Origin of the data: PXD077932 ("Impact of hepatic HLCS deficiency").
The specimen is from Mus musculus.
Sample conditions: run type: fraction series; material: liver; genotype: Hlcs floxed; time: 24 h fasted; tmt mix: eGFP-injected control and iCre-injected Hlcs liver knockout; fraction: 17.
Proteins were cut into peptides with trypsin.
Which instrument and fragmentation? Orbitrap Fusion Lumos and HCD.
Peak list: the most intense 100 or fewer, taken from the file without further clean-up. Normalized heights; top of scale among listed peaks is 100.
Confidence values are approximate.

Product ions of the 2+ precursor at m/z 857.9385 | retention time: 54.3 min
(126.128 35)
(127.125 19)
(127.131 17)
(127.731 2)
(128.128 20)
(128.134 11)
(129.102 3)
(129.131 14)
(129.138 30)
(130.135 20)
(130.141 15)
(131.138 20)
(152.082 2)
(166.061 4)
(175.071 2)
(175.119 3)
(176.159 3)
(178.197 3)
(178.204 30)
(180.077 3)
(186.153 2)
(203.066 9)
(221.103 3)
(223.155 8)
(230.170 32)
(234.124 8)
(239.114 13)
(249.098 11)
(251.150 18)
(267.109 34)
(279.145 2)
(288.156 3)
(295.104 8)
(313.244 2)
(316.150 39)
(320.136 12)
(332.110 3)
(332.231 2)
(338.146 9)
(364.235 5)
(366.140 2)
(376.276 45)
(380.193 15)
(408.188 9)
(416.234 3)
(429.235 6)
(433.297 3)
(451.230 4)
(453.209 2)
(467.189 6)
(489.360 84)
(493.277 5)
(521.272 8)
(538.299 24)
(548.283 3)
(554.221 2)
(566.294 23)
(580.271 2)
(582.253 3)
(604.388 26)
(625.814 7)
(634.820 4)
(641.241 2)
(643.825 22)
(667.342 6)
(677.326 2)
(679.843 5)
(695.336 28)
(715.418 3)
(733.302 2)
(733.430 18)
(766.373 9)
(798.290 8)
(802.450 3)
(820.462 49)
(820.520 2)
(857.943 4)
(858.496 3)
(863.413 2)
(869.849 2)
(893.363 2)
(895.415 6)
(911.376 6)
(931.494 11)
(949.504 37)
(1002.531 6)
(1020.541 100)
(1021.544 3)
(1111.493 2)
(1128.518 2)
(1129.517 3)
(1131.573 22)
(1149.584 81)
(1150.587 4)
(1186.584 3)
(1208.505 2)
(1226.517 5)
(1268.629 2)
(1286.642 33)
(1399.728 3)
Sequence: SDILHEAESEDLK[TMT6plex]
Confidence: confident
Modified residues: a TMT 6/10/11-plex tag on K13 | Mass error: +0.0 ppm | Matched intensity: 87% | Protein's organism: Mus musculus | Precursor neutral mass: 1713.862 Da | Order not fixed by the main ion series: S1-D2
Assignments:
126.128: reporter ion
127.125: reporter ion
127.131: reporter ion
128.128: reporter ion
128.134: reporter ion
129.131: reporter ion
129.138: reporter ion
130.135: reporter ion
130.141: reporter ion
131.138: reporter ion
175.071: a2
203.066: b2
223.155: int. LH-CO
230.170: cleaved tag
239.114: int. HE-CO
249.098: int. HE-H2O
251.150: int. LH
267.109: int. HE
288.156: a3
316.150: b3
320.136: int. HEA-H2O
332.110: int. SED
338.146: int. HEA
364.235: int. ILH
376.276: y1
380.193: int. LHE
429.235: b4
451.230: int. LHEA
467.189: int. HEAE
489.360: y2
493.277: int. ILHE
538.299: a5
548.283: b5-H2O
566.294: b5
604.388: y3
634.820: y9-H2O²⁺
643.825: y9²⁺
667.342: a6
677.326: b6-H2O
695.336: b6
715.418: y4-H2O
733.430: y4
766.373: b7
802.450: y5-H2O
820.462: y5
857.943: precursor²⁺
895.415: b8
931.494: y6-H2O
949.504: y6
1002.531: y7-H2O
1020.541: y7
1021.544: y7 isotope
1111.493: b10
1131.573: y8-H2O
1149.584: y8
1150.587: y8 isotope
1208.505: b11-H2O
1226.517: b11
1268.629: y9-H2O
1286.642: y9
1399.728: y10